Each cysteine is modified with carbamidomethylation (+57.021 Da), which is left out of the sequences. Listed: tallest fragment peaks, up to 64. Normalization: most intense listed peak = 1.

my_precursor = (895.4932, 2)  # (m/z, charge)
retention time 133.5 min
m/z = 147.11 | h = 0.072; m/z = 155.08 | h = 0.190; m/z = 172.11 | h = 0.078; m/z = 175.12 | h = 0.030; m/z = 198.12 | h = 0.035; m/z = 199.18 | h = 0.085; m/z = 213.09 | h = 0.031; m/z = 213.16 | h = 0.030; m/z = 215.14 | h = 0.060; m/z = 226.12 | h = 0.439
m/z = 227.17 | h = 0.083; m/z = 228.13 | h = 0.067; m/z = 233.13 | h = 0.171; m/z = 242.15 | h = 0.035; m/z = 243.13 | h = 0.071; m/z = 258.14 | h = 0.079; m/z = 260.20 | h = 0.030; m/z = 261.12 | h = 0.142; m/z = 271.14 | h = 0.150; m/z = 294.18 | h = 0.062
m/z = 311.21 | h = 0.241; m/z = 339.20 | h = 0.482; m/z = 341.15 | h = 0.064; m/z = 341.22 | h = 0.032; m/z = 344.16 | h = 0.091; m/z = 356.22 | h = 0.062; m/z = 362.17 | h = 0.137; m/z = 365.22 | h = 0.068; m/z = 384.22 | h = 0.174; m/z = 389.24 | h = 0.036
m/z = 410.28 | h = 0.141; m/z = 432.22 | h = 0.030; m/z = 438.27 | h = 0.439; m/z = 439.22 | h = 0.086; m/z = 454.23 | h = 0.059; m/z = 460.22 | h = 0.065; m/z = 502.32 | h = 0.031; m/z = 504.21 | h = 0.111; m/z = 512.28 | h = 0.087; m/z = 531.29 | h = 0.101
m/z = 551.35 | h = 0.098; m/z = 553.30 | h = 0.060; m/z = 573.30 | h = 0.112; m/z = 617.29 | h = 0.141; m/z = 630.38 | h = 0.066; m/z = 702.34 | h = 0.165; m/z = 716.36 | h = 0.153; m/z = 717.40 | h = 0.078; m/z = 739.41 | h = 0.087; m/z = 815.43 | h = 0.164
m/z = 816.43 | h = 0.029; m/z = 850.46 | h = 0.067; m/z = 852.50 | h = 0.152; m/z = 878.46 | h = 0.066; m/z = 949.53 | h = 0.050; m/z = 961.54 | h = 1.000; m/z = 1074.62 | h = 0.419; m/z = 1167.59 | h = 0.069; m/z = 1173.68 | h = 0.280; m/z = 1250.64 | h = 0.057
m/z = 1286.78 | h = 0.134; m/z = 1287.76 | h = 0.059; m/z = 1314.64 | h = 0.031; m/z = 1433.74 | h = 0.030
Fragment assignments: y1 (147.11), int PGA (226.12), int GAL (242.15), y2 (260.20), int PGAL (339.20), int DPGA (341.15), int GALV (341.22), y3 (389.24), int PGALV (438.27), int PFSGA (460.22), y4 (502.32), b5 (504.21), int PGALVI (551.35), int PFSGAL (573.30), b6 (617.29), y6 (630.38), b7 (716.36), y9 (961.54), y10 (1074.62), y11 (1173.68), y12 (1286.78)
Proposed peptides: {"YDPGALVIPFSGALELK": "99%"}
Error: +3.2 ppm | Protein match: Obg-like ATPase 1 (OLA1, Q9NTK5) | Taxon: Homo sapiens | Neutral mass: 1788.972 Da

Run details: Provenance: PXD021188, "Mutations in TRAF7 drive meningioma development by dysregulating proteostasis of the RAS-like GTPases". The sample was sourced from Homo sapiens. The study asks how loss of the E3 ubiquitin ligase TRAF7, mutated in meningioma, rewires the proteome of primary meningeal cells. These shotgun proteome runs likely compare TRAF7 knockdown (shTRAF7) with GFP control knockdown (shGFP), in triplicate. Experimental condition: material: primary meningeal cells; extract: tryptic digest, total proteome. The digesting enzyme was trypsin. Instrument used: Q Exactive HF.